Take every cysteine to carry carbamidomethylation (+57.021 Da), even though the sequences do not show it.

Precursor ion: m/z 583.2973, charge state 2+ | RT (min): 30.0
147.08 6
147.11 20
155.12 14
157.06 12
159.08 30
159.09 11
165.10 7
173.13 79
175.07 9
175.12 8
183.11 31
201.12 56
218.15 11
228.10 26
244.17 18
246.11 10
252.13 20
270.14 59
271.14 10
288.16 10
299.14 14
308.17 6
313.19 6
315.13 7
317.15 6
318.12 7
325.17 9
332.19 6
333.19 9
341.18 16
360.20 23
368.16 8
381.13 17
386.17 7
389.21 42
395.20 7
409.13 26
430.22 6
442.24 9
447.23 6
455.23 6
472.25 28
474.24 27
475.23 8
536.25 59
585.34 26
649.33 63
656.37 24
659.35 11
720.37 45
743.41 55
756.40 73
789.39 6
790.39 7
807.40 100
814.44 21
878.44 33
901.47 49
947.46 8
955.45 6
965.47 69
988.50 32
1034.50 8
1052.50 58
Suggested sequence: LSSASAIM[+15.9949]GNAK
Certainty: almost certain
Alternative assignments: none close
Formula: C47H84N14O18S; Precursor error: -0.7 ppm; Matched intensity: 77%; Measured neutral mass: 1164.580 Da; Specificity: one end was not made by the enzyme; Stretches of unproven order: none
Fragment assignments: 147.11 -> y_1, 218.15 -> y_2, 332.19 -> y_3, 389.21 -> y_4, 536.25 -> y_5, 649.33 -> y_6, 325.17 -> y_6++, 720.37 -> y_7, 807.40 -> y_8, 878.44 -> y_9, 965.47 -> y_10, 1052.50 -> y_11, 201.12 -> b_2, 288.16 -> b_3, 472.25 -> y_5-CH4SO, 585.34 -> y_6-CH4SO, 656.37 -> y_7-CH4SO, 743.41 -> y_8-CH4SO, 789.39 -> y_8-H2O, 395.20 -> y_8-H2O++, 814.44 -> y_9-CH4SO, 901.47 -> y_10-CH4SO, 947.46 -> y_10-H2O, 474.24 -> y_10-H2O++, 988.50 -> y_11-CH4SO, 1034.50 -> y_11-H2O, 183.11 -> b_2-H2O, 270.14 -> b_3-H2O, 341.18 -> b_4-H2O, 173.13 -> a_2, 147.08 -> int SS-CO, 157.06 -> int SS-H2O, 159.08 -> int SA, 175.07 -> int SS, 228.10 -> int SSA-H2O, 246.11 -> int SSA, 317.15 -> int SASA

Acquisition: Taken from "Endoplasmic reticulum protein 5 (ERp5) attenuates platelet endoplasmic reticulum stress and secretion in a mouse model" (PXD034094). The analysed material came from Mus musculus. Sample details: genotype: wild type; material: platelet releasate; treatment: thrombin 0.5 U/ml; time: 5 min; sex: male. Protein cleavage by trypsin. MS/MS on Q Exactive HF, fragmentation by HCD.